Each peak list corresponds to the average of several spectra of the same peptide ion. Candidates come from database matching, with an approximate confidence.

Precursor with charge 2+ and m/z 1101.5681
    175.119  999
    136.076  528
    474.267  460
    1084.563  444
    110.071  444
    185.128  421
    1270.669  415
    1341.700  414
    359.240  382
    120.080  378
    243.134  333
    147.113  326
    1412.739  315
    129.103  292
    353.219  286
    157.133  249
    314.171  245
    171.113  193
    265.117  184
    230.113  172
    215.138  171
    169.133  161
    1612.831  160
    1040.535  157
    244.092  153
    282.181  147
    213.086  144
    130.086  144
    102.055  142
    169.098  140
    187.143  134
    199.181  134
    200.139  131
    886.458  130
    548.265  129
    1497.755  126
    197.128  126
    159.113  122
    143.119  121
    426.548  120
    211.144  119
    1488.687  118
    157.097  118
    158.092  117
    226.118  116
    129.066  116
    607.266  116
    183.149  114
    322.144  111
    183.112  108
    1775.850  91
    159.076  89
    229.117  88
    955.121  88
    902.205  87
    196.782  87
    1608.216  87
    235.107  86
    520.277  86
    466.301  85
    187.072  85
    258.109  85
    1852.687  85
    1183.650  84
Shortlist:
* LALEYAEAASVTPPTVDDALR, 99%
Mods: none | Calculated monoisotopic mass: 2201.1216 Da | Backbone bonds with an ion: 10 of 20 | Protein: Uncharacterized protein YnjA (ynjA, P76222) | Species: Escherichia coli
Interpreted peaks: y1 at 175.12 | y3 at 359.24 | y4 at 474.27 | y8 at 886.46 | y10 at 1084.56 | y12 at 1270.67 | y13 at 1341.70 | y14 at 1412.74 | y16 at 1612.83 | b2 at 185.13 | y1-NH3 at 158.09 | a2 at 157.13 | internal AS at 159.08 | internal DA at 187.07 | internal LE-CO at 215.14 | internal AAS at 230.11 | internal YA at 235.11 | internal LE at 243.13 | internal ALE at 314.17 | immonium E at 102.06 | immonium Y at 136.08

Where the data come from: The sample was obtained from Escherichia coli. Precursor fragmentation: HCD.